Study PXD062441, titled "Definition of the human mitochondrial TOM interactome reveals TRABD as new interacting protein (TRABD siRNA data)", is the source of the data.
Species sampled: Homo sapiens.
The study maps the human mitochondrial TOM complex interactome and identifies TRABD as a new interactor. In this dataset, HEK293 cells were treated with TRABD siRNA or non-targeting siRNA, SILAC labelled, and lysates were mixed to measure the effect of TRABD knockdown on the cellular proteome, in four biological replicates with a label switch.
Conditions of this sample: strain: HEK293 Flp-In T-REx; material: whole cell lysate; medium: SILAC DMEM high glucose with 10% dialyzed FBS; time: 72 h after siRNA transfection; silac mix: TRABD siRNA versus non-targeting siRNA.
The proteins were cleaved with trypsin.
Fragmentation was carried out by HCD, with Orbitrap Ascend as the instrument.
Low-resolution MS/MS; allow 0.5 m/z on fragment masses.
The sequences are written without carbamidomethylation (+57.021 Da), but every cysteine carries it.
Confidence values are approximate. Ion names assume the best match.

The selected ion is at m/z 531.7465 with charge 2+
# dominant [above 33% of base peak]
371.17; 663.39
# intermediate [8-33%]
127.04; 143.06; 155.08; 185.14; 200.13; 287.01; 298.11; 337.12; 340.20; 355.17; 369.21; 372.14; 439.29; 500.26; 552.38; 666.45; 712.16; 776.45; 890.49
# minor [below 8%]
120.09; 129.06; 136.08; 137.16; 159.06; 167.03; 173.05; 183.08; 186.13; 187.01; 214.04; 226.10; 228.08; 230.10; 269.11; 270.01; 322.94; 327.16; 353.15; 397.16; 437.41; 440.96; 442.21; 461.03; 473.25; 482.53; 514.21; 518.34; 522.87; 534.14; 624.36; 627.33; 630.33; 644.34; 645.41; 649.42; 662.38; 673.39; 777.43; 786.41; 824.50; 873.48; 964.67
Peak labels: 185.14 [y1 +R[+10.0083]]; 371.17 [y2 +W]; 500.26 [y3 +E]; 663.39 [y4 +Y]; 776.45 [y5 +I]; 890.49 [y6 +N]; 173.05 [b2 +GD]; 287.01 [b3 +N]; 353.15 [y2-18]; 645.41 [y4-18]; 873.48 [y6-17]; 155.08 [b2-18]; 269.11 [b3-18]; 522.87 [precursor-18(2+)]; 136.08 [immonium Y]; 159.06 [immonium W]; 372.14 [y2 13C]; 777.43 [y5 13C]
Peptide call: GDNIYEWR[+10.0083]
P(correct): 0.99
Elemental formula: C41[13C]6H65N9[15N]4O15; Bond coverage: 6 of 7; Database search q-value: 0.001; Measured neutral mass: 1061.478 Da; Order taken from the database: G1-D2